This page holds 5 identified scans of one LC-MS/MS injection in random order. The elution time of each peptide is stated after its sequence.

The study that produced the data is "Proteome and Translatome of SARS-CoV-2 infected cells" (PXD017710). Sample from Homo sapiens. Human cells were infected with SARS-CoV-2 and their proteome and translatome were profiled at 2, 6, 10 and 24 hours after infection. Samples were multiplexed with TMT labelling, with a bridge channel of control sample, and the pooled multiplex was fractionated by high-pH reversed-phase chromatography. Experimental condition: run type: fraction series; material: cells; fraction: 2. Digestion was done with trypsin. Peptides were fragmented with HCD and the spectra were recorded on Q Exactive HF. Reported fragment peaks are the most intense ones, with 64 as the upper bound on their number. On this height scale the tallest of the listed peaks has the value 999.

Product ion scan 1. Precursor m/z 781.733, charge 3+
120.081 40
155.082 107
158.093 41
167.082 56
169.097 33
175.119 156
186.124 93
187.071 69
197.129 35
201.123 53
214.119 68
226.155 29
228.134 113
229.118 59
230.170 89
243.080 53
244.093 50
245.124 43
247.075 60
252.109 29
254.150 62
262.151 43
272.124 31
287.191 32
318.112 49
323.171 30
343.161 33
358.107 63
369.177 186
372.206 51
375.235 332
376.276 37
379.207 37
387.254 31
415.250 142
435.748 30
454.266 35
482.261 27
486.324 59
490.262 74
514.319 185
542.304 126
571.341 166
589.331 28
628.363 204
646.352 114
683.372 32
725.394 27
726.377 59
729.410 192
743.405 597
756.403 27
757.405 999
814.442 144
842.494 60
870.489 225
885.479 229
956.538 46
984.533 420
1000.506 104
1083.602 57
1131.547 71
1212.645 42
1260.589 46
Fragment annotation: 155.08: internal PG, 158.09: y1-NH3, 169.10: internal AP, 175.12: y1, 186.12: internal NV-CO, 187.07: internal GE, 201.12: internal LS, 214.12: internal NV, 228.13: internal QV, 229.12: internal VE, 230.17: intact tag, 244.09: internal GGE, 245.12: y2-NH3, 247.08: internal MD, 254.15: internal PGV, 262.15: y2, 272.12: internal GVD, 287.19: b1, 318.11: internal MDA, 343.16: internal NVE, 369.18: internal PGVD, 372.21: y7^2+, 375.24: y3, 387.25: a2, 415.25: b2, 482.26: internal PGVDL, 486.32: a3, 490.26: y4, 514.32: b3, 571.34: b4, 589.33: y5, 628.36: b5, 646.35: y6, 725.39: y7-H2O, 726.38: y7-NH3, 729.41: a6, 743.41: y7, 757.41: b6, 814.44: y8, 842.49: a7, 870.49: b7, 885.48: y9, 956.54: a8, 984.53: b8, 1000.51: y10, 1083.60: b9, 1131.55: y11, 1212.65: b10, 1260.59: y12
Likeliest peptide: [TMT6plex]-GQVGGEINVEMDAAPGVDLSR - very high, 99%
Recorded at 92.5 min

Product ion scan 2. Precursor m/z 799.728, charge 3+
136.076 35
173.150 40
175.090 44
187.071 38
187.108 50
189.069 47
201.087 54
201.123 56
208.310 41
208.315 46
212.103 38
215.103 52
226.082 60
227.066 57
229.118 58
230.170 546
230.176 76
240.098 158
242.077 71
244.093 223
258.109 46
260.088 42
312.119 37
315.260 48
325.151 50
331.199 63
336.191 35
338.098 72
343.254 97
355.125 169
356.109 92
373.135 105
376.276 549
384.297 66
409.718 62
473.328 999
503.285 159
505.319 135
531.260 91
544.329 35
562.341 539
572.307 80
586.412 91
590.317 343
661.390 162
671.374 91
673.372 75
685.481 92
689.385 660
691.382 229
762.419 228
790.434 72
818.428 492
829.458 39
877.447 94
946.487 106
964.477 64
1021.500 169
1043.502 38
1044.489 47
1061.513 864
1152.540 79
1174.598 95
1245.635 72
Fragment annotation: 187.07: internal DA, 187.11: internal SV, 189.07: internal MG, 201.09: internal AE, 201.12: internal VE-CO, 229.12: internal VE, 230.17: intact tag, 240.10: internal EQ-H2O, 242.08: internal GSD-H2O, 244.09: internal QD, 258.11: internal EQ, 260.09: internal GSD, 315.26: a1, 343.25: b1, 355.13: internal EQD-H2O, 373.14: internal EQD, 376.28: y1, 503.29: b2, 505.32: y2, 544.33: y3-H2O, 562.34: y3, 572.31: b3-H2O, 590.32: b3, 661.39: a4, 671.37: b4-H2O, 673.37: y4-H2O, 689.39: b4, 691.38: y4, 762.42: y5, 790.43: a5, 818.43: b5, 877.45: y6, 946.49: b6, 964.48: y7, 1021.50: y8, 1043.50: b7-H2O, 1044.49: b7-NH3, 1061.51: b7, 1152.54: y9, 1174.60: b8, 1245.64: b9
Likeliest peptide: [TMT6plex]-LC[Carbamidomethyl]SVEQDLAMGSDAEGEK[TMT6plex] - very high, 99%
Recorded at 95.4 min

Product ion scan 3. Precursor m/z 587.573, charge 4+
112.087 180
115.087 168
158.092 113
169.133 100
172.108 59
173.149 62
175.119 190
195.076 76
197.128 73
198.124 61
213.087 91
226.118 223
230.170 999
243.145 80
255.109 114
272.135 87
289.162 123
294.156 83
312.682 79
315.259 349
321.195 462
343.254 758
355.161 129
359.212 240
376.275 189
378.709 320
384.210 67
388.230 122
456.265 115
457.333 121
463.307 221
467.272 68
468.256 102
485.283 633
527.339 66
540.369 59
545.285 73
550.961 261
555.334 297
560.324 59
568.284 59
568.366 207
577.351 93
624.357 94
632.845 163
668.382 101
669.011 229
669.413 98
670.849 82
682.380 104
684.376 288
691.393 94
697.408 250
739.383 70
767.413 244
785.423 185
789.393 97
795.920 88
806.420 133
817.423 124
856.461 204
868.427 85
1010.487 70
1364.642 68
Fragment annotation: 112.09: immonium R-NH3, 158.09: y1-NH3, 169.13: internal PV-CO, 175.12: y1, 197.13: internal PV, 198.12: internal PQ-CO, 226.12: internal PQ, 230.17: intact tag, 243.15: y5^2+, 272.14: y3-NH3, 289.16: y3, 312.68: y6-NH3^2+, 315.26: a1, 321.20: y6^2+, 343.25: b1, 355.16: internal PQE, 378.71: y7^2+, 388.23: y4, 468.26: y5-NH3, 485.28: y5, 540.37: a3, 550.96: y15^3+, 568.28: internal PGREQ, 568.37: b3, 624.36: y6-NH3, 632.85: b9^2+, 669.01: y18^3+, 669.41: a4, 670.85: y12^2+, 682.38: b10^2+, 697.41: b4, 739.38: y7-NH3, 817.42: y15-NH3^2+, 868.43: y8-NH3
Likeliest peptide: [TMT6plex]-LPQEPGREQVVEDRPVGGR - very high, 99%
Recorded at 39.7 min

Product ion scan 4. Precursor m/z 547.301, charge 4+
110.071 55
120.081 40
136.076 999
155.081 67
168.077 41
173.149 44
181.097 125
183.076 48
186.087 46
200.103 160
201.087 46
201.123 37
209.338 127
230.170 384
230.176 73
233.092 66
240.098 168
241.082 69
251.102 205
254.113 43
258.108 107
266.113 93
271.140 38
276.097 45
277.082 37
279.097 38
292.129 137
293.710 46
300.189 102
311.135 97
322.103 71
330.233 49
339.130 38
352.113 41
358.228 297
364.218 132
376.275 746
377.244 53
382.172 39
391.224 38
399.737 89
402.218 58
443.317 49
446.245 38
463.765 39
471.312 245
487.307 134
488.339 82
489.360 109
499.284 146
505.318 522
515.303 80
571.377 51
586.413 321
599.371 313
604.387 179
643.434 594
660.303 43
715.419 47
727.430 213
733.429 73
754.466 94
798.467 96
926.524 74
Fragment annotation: 200.10: internal AAG, 230.17: intact tag, 240.10: internal GAE-H2O, 258.11: internal GAE, 271.14: internal AQA, 330.23: a1, 358.23: b1, 376.28: y1, 443.32: a2, 471.31: b2, 487.31: y2-H2O, 505.32: y2, 571.38: a3, 599.37: b3, 604.39: y3, 715.42: y4-H2O, 727.43: b4, 733.43: y4, 798.47: b5, 926.52: b6
Likeliest peptide: [TMT6plex]-QLQQAQAAGAEQEVEK[TMT6plex] - very high, 99%
Recorded at 47.8 min

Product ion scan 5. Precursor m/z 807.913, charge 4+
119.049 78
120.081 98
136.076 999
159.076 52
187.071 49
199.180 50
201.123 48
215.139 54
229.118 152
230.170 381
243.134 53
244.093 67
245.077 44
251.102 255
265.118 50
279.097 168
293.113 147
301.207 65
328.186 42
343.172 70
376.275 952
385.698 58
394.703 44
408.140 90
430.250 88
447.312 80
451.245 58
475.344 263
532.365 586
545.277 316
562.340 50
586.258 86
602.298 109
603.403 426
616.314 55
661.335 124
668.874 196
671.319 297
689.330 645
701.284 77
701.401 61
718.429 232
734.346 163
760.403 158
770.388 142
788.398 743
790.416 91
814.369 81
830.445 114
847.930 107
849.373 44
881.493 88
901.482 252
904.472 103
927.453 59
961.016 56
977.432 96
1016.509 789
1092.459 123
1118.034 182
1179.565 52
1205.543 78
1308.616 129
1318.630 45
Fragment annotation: 136.08: immonium Y, 159.08: internal DA-CO, 187.07: internal DA, 201.12: internal ID-CO, 215.14: internal EL-CO, 229.12: internal ID, 230.17: intact tag, 243.13: internal EL, 244.09: internal DQ, 245.08: internal ED, 251.10: internal DY-CO, 265.12: internal YE-CO, 279.10: internal DY, 293.11: internal YE, 301.21: b1, 328.19: internal VID, 343.17: internal DAR, 376.28: y1, 408.14: internal DYE, 430.25: b2, 475.34: y2, 532.37: y3, 545.28: b3, 602.30: b4, 603.40: y4, 661.34: a5, 668.87: y10^2+, 671.32: b5-H2O, 689.33: b5, 701.40: y5-NH3, 718.43: y5, 760.40: a6, 770.39: b6-H2O, 788.40: b6, 790.42: y12^2+, 847.93: y13^2+, 881.49: y6, 901.48: b7, 904.47: y14^2+, 961.02: y15^2+, 1016.51: b8, 1118.03: b18^2+, 1179.57: b9, 1308.62: b10
Likeliest peptide: [TMT6plex]-AEDGSVIDYELIDQDARDLYDAGVK[TMT6plex] - very high, 99%
Recorded at 125.8 min